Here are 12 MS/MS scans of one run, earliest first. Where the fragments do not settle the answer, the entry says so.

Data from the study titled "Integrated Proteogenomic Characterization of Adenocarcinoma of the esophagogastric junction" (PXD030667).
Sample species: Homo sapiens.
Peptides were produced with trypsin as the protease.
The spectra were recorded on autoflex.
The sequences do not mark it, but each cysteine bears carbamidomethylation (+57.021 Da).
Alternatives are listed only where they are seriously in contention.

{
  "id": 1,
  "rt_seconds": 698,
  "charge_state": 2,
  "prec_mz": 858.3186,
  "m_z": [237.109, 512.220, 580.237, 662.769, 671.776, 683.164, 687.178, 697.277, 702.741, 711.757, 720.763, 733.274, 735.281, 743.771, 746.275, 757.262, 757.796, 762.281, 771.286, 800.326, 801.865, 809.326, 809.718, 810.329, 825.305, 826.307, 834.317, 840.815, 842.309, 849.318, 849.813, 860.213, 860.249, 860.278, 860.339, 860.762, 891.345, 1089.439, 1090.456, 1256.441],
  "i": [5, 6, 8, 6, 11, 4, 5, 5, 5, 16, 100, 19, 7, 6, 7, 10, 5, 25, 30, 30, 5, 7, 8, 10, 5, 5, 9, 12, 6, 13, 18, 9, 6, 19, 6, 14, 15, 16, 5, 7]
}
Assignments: 733.27: y_8, 834.32: y_9, 891.35: y_10, 1089.44: y_12, 1256.44: y_13, 720.76: y_15^2, 771.29: y_16^2, 825.31: b_8, 671.78: y_15-H3PO4^2, 711.76: y_15-H2O^2, 762.28: y_16-H2O^2, 809.33: prec-H3PO4^2, 849.32: prec-H2O^2, 849.81: prec-NH3^2, 826.31: b_8 iso1
Sequence: SSTPSS[Phospho]PTGTSSSDSGGH (prob. 0.85) / anything else (prob. 0.15)
Elemental formula: C62H99N20O35P
Matched intensity: 59%
Cleavage: one end was not made by the enzyme

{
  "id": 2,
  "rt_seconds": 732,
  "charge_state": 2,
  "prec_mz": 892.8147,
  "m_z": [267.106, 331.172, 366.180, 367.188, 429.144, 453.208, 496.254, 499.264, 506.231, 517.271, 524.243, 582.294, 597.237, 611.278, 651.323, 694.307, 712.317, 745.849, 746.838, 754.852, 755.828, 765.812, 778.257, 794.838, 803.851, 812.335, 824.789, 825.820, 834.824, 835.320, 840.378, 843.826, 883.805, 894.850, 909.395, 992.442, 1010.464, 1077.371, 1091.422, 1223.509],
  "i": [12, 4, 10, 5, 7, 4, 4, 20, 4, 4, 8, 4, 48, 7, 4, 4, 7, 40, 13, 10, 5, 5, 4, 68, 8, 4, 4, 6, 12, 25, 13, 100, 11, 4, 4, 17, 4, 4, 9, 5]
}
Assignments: 429.14: y_3, 597.24: y_5, 778.26: y_6, 267.11: b_2, 366.18: b_3, 453.21: b_4, 524.24: b_5, 611.28: b_6, 712.32: b_7, 840.38: b_8, 331.17: y_3-H3PO4, 499.26: y_5-H3PO4, 506.23: b_5-H2O, 694.31: b_7-H2O, 909.40: b_9-H3PO4, 843.83: prec-H3PO4^2, 883.81: prec-H2O^2
Sequence: HEVSASTQS[Phospho]T[Phospho]PAS[Phospho]SR (prob. 0.50) / HEVSASTQS[Phospho]T[Phospho]PASS[Phospho]R (prob. 0.45)

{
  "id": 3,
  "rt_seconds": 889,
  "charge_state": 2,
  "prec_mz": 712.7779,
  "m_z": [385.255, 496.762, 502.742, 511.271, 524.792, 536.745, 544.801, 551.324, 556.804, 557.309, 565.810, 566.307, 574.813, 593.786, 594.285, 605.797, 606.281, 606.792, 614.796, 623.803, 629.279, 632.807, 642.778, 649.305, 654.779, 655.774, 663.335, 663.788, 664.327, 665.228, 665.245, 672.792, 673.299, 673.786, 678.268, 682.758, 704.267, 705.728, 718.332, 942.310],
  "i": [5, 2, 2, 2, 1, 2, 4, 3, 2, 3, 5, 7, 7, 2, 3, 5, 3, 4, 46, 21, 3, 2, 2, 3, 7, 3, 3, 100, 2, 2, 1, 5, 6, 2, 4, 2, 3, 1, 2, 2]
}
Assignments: 385.26: y_3, 649.31: y_5, 629.28: y_9^2, 551.32: y_5-H3PO4, 718.33: y_6-H3PO4, 511.27: b_4-H3PO4, 678.27: b_5-H3PO4, 942.31: b_7-H3PO4, 663.79: prec-H3PO4^2, 704.27: prec-NH3^2
Sequence: S[Phospho]RERS[Phospho]PS[Phospho]PLR (prob. 0.75) / anything else (prob. 0.25)

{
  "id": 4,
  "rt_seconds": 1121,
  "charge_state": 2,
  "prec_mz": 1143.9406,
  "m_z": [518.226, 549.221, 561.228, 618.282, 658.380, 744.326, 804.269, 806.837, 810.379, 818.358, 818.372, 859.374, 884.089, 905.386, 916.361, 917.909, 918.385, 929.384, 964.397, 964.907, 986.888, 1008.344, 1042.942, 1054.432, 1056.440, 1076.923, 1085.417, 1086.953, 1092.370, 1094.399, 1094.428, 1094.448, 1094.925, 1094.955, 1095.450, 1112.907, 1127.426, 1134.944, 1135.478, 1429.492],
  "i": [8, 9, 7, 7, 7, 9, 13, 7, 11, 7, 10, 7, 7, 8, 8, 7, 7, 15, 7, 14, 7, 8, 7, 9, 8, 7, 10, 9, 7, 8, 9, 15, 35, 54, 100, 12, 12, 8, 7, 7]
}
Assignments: 518.23: y_6, 744.33: y_8, 918.39: y_10, 964.40: y_20-H3PO4^2, 561.23: b_6-H2O, 1094.96: prec-H3PO4^2, 1134.94: prec-H2O^2, 964.91: y_20-H3PO4^2 iso1, 1095.45: prec-H3PO4^2 iso1
Sequence: SSSGPYGSQDS[Phospho]VHSSPEDGGGGR (prob. 0.25) / S[Phospho]SSGPYGSQDSVHSSPEDGGGGR (prob. 0.15) / SSSGPYGSQDSVHS[Phospho]SPEDGGGGR (prob. 0.05) / SSSGPYGSQDSVHSS[Phospho]PEDGGGGR (prob. 0.05) / anything else (prob. 0.50)

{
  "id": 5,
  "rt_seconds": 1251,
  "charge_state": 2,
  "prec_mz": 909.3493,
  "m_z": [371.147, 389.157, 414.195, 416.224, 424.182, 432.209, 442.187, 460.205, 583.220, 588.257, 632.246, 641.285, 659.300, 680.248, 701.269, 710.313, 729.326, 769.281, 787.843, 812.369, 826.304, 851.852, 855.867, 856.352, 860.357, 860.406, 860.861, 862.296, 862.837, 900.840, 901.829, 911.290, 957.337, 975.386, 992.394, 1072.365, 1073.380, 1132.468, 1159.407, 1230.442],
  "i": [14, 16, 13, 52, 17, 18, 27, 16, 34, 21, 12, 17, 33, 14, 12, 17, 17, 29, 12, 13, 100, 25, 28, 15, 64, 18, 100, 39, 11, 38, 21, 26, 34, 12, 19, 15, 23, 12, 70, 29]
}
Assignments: 416.22: y_4, 583.22: y_5, 769.28: y_7, 826.30: y_8, 957.34: y_9, 1072.37: y_10, 1159.41: y_11, 1230.44: y_12, 460.21: b_5, 588.26: b_6, 659.30: b_7, 992.39: b_10, 1132.47: y_12-H3PO4, 371.15: b_4-H2O, 442.19: b_5-H2O, 641.29: b_7-H2O, 975.39: b_10-NH3, 432.21: a_5, 860.36: prec-H3PO4^2, 900.84: prec-NH3^2, 860.86: prec-H3PO4^2 iso1
Sequence: SVDSAQASDMGGES[Phospho]PGSR (prob. 0.98)
Elemental formula: C66H109N22O34PS
Matched intensity: 68%
Cleavage: one end was not made by the enzyme

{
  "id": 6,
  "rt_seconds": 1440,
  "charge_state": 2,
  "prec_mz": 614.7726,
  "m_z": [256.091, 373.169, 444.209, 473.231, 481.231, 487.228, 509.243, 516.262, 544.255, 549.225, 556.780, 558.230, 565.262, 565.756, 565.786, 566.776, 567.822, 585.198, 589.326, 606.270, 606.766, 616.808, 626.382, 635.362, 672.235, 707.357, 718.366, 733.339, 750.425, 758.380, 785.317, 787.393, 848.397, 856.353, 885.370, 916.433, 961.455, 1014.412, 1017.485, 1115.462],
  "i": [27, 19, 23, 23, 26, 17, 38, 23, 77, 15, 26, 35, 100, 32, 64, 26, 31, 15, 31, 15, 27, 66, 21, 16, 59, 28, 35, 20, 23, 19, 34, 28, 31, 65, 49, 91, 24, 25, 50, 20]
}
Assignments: 589.33: y_5, 718.37: y_6, 885.37: y_7, 1014.41: y_8, 1115.46: y_9, 558.23: y_9^2, 787.39: y_7-H3PO4, 916.43: y_8-H3PO4, 1017.49: y_9-H3PO4, 509.24: y_9-H3PO4^2, 549.23: y_9-H2O^2, 565.79: prec-H3PO4^2, 606.27: prec-NH3^2
Sequence: ITES[Phospho]EEVVSR (prob. 0.99)
Elemental formula: C47H82N13O23P
Matched intensity: 36%

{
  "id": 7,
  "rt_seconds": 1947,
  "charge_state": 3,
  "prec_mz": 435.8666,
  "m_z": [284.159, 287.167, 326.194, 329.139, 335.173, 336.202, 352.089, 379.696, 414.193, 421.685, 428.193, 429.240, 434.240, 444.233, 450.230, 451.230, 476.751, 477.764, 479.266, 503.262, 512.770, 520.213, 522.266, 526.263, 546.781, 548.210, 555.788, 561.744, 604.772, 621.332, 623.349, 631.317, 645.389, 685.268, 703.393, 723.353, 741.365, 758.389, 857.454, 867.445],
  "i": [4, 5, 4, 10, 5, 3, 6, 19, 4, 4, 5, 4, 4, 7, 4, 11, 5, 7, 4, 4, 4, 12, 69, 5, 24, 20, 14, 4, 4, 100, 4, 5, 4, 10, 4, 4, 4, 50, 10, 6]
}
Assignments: 451.23: y_3, 522.27: y_4, 621.33: y_5, 758.39: y_6, 379.70: y_6^2, 857.45: y_7, 429.24: y_7^2, 477.76: y_8^2, 604.77: y_10^2, 352.09: b_3, 548.21: b_5, 685.27: b_6, 428.19: b_8^2, 741.37: y_6-NH3, 512.77: y_9-NH3^2, 555.79: y_10-H3PO4^2, 450.23: b_5-H3PO4, 520.21: a_5, 284.16: internal SPV, 336.20: internal VHV
Sequence: PS[Phospho]SPVHVAFER (prob. 0.55) / PSS[Phospho]PVHVAFER (prob. 0.40)

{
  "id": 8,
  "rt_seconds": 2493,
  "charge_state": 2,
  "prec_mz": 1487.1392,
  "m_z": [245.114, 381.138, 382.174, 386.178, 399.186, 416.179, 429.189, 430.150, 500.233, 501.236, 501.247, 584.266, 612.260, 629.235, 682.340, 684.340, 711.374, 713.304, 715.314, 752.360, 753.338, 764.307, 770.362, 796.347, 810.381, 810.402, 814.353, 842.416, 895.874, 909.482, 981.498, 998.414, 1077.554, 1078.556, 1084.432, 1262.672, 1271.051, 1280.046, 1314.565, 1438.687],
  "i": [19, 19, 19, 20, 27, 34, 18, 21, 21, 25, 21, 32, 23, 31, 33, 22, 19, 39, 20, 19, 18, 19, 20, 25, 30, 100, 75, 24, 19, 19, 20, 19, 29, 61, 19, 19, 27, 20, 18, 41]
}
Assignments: 682.34: y_6, 810.40: y_7, 909.48: y_8, 1077.55: y_10, 416.18: b_4, 584.27: b_6, 713.30: b_7, 814.35: b_8, 796.35: b_8-H2O, 399.19: internal AETP, 500.23: internal PTTAE, 501.24: internal PTTAE iso1, 1078.56: y_10 iso1
Sequence: NAETPAETPTTAEACSPS[Phospho]PAVQTFSEAK picked at isotope +1 (prob. 0.65) / NAETPAETPTTAEACS[Phospho]PSPAVQTFSEAK picked at isotope +1 (prob. 0.25)

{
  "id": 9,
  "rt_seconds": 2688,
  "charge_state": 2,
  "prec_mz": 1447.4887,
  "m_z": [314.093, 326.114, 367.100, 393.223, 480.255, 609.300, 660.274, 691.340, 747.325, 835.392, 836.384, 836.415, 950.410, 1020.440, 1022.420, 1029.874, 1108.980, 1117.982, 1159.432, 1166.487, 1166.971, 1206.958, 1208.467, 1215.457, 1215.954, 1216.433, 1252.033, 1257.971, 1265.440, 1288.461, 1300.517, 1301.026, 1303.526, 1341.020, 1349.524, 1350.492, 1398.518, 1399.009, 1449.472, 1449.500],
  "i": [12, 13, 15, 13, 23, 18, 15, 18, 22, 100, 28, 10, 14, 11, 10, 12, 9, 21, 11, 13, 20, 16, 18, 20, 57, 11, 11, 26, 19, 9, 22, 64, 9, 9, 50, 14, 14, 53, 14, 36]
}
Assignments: 393.22: y_3, 480.26: y_4, 609.30: y_5, 835.39: y_7, 950.41: y_8, 367.10: b_3, 1215.46: y_21-H3PO4^2, 660.27: b_6-H3PO4
Sequence: GQT[Phospho]PLT[Phospho]EGS[Phospho]EDLDGHS[Phospho]DPEESFAR (prob. 0.85) / anything else (prob. 0.15)
Elemental formula: C106H164N30O57P4
Matched intensity: 25%

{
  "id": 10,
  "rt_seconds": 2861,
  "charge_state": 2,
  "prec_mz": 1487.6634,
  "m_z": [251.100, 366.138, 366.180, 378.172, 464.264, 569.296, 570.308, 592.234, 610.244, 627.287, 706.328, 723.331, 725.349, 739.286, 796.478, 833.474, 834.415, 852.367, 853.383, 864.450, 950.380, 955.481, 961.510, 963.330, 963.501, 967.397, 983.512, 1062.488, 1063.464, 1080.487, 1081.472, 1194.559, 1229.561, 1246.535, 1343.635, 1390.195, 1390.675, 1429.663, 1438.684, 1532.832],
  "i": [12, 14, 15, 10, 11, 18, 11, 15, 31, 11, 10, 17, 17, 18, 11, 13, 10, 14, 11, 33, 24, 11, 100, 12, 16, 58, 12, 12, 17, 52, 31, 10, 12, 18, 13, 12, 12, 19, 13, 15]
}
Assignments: 569.30: y_5, 864.45: y_8, 961.51: y_9, 366.18: b_3, 610.24: b_5, 723.33: b_6, 852.37: b_7, 967.40: b_8, 1080.49: b_9, 592.23: b_5-H2O, 1062.49: b_9-H2O, 1246.54: b_11-H3PO4, 1343.64: b_12-H3PO4
Sequence: EVHDELEDLPS[Phospho]PPPPLS[Phospho]PPPTTSPHK picked at isotope +1 (prob. 0.90)
Elemental formula: C126H195N31O48P2
Matched intensity: 51%

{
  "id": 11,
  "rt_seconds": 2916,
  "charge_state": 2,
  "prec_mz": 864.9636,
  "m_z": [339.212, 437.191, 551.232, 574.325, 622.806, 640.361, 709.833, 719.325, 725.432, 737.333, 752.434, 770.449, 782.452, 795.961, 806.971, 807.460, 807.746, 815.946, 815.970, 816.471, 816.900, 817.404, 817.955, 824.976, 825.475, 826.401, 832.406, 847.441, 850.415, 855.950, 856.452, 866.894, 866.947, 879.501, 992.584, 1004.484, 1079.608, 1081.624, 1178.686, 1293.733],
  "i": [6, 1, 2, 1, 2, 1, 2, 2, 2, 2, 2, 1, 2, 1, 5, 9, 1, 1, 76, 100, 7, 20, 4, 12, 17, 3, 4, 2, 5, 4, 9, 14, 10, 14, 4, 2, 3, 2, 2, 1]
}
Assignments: 725.43: y_7, 782.45: y_8, 879.50: y_9, 992.58: y_10, 1079.61: y_11, 1178.69: y_12, 437.19: b_3, 551.23: b_4, 737.33: b_6, 850.42: b_7, 1004.48: b_9, 339.21: b_3-H3PO4, 719.33: b_6-H2O, 752.43: b_7-H3PO4, 832.41: b_7-H2O, 815.97: prec-H3PO4^2, 855.95: prec-H2O^2, 856.45: prec-NH3^2, 816.47: prec-H3PO4^2 iso1
Sequence: RLS[Phospho]NVSLPGPGLSVPR (prob. 0.90)
Elemental formula: C72H126N23O24P
Matched intensity: 67%

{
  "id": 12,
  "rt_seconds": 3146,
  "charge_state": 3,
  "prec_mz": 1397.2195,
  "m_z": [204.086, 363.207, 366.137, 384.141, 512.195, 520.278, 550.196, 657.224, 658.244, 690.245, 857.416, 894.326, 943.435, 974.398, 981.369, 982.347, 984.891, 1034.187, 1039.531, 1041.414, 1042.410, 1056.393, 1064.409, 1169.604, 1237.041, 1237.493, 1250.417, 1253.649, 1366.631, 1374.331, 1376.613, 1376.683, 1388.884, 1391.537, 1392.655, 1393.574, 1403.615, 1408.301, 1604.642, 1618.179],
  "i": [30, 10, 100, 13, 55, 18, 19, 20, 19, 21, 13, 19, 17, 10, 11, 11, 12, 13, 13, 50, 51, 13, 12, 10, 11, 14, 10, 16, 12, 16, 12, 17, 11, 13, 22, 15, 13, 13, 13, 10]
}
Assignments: 520.28: y_4, 857.42: y_7, 984.89: y_16^2, 1604.64: y_27^2, 550.20: b_5, 894.33: b_9, 981.37: b_10
Sequence: SMMEAGESASPANILEDDNEEEIES[Phospho]ADQ[Deamidated]EEEAHPEFK picked at isotope +1 (prob. 0.15) / SMMEAGESASPANILEDDN[Deamidated]EEEIES[Phospho]ADQEEEAHPEFK picked at isotope +1 (prob. 0.15) / SMMEAGESASPAN[Deamidated]ILEDDNEEEIES[Phospho]ADQEEEAHPEFK picked at isotope +1 (prob. 0.15) / SMMEAGESASPANILEDDNEEEIES[Phospho]ADQEEEAHPEFK picked at isotope +2 (prob. 0.10) / anything else (prob. 0.45)